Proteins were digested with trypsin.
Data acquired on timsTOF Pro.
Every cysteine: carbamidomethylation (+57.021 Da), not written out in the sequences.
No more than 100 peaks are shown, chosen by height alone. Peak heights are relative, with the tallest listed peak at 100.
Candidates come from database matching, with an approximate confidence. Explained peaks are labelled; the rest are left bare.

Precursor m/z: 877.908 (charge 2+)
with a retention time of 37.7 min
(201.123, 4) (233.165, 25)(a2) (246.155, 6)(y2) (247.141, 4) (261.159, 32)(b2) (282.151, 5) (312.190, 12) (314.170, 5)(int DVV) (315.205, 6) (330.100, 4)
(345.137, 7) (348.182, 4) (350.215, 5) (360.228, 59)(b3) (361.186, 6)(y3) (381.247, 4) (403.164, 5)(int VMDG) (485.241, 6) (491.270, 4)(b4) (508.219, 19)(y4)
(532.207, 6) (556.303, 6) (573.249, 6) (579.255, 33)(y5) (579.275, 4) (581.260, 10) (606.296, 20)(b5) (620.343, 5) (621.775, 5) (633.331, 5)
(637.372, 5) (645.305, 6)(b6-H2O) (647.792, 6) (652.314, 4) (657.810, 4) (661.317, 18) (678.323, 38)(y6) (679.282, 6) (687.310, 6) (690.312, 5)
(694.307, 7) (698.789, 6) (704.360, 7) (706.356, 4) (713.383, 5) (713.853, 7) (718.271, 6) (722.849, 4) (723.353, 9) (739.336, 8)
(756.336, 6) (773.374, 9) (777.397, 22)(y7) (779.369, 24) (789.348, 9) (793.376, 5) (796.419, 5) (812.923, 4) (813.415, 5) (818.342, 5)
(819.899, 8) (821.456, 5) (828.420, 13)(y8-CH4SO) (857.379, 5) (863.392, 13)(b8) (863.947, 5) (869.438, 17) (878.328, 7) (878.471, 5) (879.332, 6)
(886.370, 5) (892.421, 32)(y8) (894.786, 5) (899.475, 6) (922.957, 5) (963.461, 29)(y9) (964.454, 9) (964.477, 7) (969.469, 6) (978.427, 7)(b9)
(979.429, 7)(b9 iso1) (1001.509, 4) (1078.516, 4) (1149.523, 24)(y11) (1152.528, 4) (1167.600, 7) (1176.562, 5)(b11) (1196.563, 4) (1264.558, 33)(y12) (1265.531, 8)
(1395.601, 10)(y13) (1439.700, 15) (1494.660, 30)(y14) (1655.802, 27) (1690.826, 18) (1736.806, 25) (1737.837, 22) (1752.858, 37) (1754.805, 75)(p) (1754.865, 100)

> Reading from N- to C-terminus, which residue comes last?
Arginine, symbol R.

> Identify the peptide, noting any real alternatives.
IFVMDGEADVVAM[Oxidation]DAR 99%